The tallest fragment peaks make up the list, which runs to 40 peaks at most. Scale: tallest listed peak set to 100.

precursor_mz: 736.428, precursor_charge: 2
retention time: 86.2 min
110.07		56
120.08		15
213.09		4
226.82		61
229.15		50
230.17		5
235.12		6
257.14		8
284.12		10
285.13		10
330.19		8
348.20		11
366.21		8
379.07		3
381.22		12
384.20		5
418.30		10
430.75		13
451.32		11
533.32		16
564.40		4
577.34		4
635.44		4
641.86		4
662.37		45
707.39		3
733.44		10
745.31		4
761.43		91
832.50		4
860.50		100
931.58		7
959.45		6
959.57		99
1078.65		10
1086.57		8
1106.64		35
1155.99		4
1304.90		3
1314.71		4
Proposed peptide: (+304.21)-IDEVVVFHPL (0.99)
Modifications: a TMTpro tag on the N-terminus; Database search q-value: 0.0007; Specificity: one end was not made by the enzyme
Matched peaks: b5 860.50; b6 959.57; b4 761.43; imm H 110.07; y2 229.15; b3 662.37; b7 1106.64; b2 533.32; imm F 120.08; y3-H2O 348.20; int FH 285.13; a7 1078.65; a4 733.44; b1 418.30; y3 366.21; int FH-CO 257.14; a6 931.58; int HP 235.12; int VFH 384.20; a5 832.50

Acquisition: Protease used: trypsin. What were the spectra measured on? Orbitrap Fusion Lumos.